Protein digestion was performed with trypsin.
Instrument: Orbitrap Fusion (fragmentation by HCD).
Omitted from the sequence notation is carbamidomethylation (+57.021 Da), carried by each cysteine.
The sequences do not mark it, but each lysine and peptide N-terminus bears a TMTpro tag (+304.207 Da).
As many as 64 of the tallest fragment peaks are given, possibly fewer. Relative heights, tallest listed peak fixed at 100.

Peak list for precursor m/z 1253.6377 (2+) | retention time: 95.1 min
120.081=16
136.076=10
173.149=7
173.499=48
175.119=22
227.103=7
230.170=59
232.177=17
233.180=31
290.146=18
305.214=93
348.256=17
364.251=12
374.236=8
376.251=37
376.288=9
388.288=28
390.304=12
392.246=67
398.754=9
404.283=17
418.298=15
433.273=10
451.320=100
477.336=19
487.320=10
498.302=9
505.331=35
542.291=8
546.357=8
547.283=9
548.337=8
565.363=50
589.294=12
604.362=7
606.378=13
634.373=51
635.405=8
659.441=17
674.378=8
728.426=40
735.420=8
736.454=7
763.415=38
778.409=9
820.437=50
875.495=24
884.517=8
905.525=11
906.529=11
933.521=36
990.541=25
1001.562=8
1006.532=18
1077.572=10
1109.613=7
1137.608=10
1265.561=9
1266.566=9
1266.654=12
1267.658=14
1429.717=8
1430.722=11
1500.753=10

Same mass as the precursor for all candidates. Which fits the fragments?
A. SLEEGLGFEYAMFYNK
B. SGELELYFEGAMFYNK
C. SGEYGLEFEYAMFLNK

SLEEGLGFEYAMFYNK, listed as A.

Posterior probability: 99%
Peak assignments:
- y(1), 451.320
- y(2), 565.363
- y(3), 728.426
- y(4), 875.495
- y(5), 1006.532
- y(6), 1077.572
- b(1), 392.246
- b(2), 505.331
- b(3), 634.373
- b(4), 763.415
- b(5), 820.437
- b(6), 933.521
- b(7), 990.541
- b(8), 1137.608
- b(9), 1266.654
- b(10), 1429.717
- b(11), 1500.753
- y(2)-NH3, 548.337
- b(2)-H2O, 487.320
- a(1), 364.251
- a(2), 477.336
- a(3), 606.378
- a(4), 735.420
- a(6), 905.525
- a(8), 1109.613
- Imm-F, 120.081
- Imm-Y, 136.076
- intact tag, 305.214
- a(6) isotope, 906.529
- b(9) isotope, 1267.658
- b(10) isotope, 1430.722